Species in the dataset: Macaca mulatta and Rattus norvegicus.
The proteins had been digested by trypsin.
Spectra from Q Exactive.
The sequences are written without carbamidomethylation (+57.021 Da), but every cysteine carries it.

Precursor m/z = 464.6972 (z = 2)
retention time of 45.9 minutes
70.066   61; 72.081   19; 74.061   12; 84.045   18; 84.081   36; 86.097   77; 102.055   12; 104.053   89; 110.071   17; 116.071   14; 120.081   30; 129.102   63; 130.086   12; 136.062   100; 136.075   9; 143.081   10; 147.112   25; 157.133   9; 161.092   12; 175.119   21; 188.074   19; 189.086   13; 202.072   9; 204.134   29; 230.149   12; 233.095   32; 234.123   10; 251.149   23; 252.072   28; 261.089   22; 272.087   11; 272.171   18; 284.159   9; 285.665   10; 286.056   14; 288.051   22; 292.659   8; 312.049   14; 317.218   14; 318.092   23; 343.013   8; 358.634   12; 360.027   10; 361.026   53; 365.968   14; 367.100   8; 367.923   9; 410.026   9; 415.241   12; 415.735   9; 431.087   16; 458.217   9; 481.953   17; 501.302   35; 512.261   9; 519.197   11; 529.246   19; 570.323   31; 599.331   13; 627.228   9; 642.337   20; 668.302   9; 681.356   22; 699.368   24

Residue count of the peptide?
It has 8 residues.

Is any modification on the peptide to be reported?
Yes. Reportable: phosphorylation on S3.

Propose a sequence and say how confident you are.
MES[Phospho]PSLGK
Chance of being right: 0.99

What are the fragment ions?
70.066 -> immonium P, 84.045 -> immonium E-18, 84.081 -> immonium K-17, 86.097 -> immonium L/I, 102.055 -> immonium E, 104.053 -> immonium M, 129.102 -> y1-18, 130.086 -> y1-17, 147.112 -> y1, 204.134 -> y2, 233.095 -> a2, 261.089 -> b2, 285.665 -> y6-98^2, 317.218 -> y3, 501.302 -> y5, 570.323 -> y6-98, 668.302 -> y6, 699.368 -> y7-98